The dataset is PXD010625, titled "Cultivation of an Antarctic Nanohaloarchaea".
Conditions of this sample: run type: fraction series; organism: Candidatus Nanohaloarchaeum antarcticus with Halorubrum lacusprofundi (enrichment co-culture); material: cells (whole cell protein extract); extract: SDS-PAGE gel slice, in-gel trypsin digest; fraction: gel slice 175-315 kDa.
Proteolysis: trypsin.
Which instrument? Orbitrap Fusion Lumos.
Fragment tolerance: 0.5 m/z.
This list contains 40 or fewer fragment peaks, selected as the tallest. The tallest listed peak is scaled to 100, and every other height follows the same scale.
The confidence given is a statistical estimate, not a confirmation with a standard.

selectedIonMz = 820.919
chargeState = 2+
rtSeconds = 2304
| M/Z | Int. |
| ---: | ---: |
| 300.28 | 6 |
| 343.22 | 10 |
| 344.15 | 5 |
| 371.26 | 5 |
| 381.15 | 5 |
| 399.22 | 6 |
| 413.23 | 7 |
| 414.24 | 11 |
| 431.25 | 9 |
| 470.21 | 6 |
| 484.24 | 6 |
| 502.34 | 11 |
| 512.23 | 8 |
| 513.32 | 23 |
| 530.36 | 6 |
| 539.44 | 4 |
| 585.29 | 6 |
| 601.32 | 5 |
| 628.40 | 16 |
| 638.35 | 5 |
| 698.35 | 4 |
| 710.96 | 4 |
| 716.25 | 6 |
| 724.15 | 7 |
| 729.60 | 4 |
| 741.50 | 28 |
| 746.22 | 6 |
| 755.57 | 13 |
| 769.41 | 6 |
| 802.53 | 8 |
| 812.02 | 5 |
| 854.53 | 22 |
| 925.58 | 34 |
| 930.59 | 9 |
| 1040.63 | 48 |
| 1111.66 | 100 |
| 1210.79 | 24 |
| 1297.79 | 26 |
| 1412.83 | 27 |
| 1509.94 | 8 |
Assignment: MPDSVADALLDVAPAR (prob. 99%)
Cleavages seen: 13 of 15
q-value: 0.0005
Interpreted peaks:
ion	m/z
y3+	343.22
b3+	344.15
b4-H2O+	413.23
y4+	414.24
b4+	431.25
a5+	502.34
b5-H2O+	512.23
y5+	513.32
b5+	530.36
b6+	601.32
y6+	628.40
b7-H2O+	698.35
b7+	716.25
y7+	741.50
y15++	755.57
b8-H2O+	769.41
p-H2O++	812.02
y8+	854.53
y9+	925.58
y10+	1040.63
y11+	1111.66
y12+	1210.79
y13+	1297.79
y14+	1412.83
y15+	1509.94